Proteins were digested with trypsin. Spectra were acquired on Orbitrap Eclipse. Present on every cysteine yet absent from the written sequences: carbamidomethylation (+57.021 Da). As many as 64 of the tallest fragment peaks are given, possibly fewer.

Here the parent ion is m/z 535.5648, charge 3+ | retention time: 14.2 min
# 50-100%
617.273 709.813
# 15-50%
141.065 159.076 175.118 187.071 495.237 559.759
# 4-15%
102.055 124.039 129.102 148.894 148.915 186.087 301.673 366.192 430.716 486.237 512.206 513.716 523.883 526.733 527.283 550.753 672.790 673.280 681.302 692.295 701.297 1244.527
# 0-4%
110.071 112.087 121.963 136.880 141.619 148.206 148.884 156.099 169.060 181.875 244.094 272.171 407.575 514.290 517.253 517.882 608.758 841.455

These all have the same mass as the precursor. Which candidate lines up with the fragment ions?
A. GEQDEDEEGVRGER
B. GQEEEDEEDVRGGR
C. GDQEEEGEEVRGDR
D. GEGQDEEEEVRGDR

GEGQDEEEEVRGDR, candidate D. In terms of matched b and y ions, the counts are 4 for A, 2 for B, 4 for C and 11 for D.

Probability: 99%
Labelled peaks: 175.118 y1 | 301.673 y5++ | 366.192 y6++ | 430.716 y7++ | 495.237 y8++ | 559.759 y9++ | 617.273 y10++ | 681.302 y11++ | 709.813 y12++ | 187.071 b2 | 244.094 b3 | 550.753 y9-H2O++ | 608.758 y10-NH3++ | 672.790 y11-NH3++ | 701.297 y12-NH3++ | 169.060 b2-H2O | 159.076 a2 | 186.087 internal-GQ | 102.055 imm(E) | 112.087 imm(R-NH3)